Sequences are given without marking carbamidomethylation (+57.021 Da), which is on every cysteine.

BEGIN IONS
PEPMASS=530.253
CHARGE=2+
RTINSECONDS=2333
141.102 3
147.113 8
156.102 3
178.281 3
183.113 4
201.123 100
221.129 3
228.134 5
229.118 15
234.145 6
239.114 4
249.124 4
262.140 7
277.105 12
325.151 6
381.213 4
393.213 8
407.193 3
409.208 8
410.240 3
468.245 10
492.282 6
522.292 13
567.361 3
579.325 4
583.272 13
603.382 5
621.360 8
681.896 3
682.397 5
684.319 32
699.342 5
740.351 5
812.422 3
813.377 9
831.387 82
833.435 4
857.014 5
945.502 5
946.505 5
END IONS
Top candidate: DIFTDSFSK
Confidence: secure
Not ruled out: none
Modified residues: none; Explained intensity: 66%; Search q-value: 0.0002; Source protein: Breast cancer type 2 susceptibility protein (BRCA2, P51587); Location: 1864-1872; Neutral mass: 1058.491 Da; Stretches of unproven order: D1-I2
Annotation: a_2+ = 201.123 | y_7+ = 831.387 | y_6+ = 684.319 | b_2+ = 229.118 | y_5+ = 583.272 | y_4+ = 468.245 | y_7-H2O+ = 813.377 | y_1+ = 147.113 | y_2+ = 234.145 | y_3+ = 381.213 | internal-FT = 249.124 | internal-FT-CO = 221.129 | y_7-H2O++ = 407.193

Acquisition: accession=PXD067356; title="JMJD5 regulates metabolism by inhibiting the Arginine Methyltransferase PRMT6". Species in the dataset: Homo sapiens and Mus musculus. Experimental condition: genotype: JMJD5 catalytically dead mutant. Peptides were produced with trypsin as the protease. Setup: Orbitrap Fusion Lumos, HCD.